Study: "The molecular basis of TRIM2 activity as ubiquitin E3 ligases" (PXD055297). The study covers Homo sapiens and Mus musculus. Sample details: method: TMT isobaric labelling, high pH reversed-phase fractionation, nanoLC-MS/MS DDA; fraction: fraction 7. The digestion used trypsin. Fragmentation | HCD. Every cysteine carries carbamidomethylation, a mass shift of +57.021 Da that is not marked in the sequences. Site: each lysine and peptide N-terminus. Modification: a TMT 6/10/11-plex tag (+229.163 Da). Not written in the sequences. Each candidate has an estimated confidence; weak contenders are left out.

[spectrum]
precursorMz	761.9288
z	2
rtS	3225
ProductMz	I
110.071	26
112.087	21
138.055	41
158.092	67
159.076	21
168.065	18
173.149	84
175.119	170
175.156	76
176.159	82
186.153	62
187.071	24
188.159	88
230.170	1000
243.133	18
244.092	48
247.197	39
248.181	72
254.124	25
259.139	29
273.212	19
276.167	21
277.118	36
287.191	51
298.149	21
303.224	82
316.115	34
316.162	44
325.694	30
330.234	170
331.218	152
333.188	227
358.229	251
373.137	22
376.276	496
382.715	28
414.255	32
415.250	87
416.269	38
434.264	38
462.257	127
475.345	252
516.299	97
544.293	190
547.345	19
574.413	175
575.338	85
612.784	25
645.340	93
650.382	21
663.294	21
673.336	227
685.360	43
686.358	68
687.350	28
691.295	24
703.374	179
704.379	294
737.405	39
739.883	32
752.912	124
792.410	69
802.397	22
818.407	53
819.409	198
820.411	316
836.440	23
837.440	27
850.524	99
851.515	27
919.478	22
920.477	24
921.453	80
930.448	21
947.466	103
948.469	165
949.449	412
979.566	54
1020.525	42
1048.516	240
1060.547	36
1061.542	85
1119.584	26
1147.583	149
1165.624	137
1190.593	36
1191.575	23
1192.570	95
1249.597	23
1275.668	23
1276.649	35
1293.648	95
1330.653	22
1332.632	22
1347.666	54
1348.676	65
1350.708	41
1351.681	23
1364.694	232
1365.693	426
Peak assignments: 376.28 y1; 475.35 y2; 574.41 y3; 850.52 y5; 979.57 y6; 1165.62 y8; 358.23 b1; 415.25 b2; 544.29 b3; 673.34 b4; 820.41 b5; 949.45 b6; 1048.52 b7; 1147.58 b8; 802.40 b5-H2O; 330.23 a1; 516.30 a3; 645.34 a4; 792.41 a5; 921.45 a6; 1020.53 a7; 1119.58 a8; 316.12 int(GEE); 230.17 cleaved tag
Possible sequences: {"QGEEFEVVK": "99%"}
PTMs: only the fixed ones
Elemental formula: C63[13C]8H113N13[15N]2O21
Theoretical neutral mass: 1521.8445 Da
Error: -0.9 ppm
Intensity explained: 49%
Cleavages seen: 8 of 8
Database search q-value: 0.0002
Species: Mus musculus
Order not shown by the fragments: none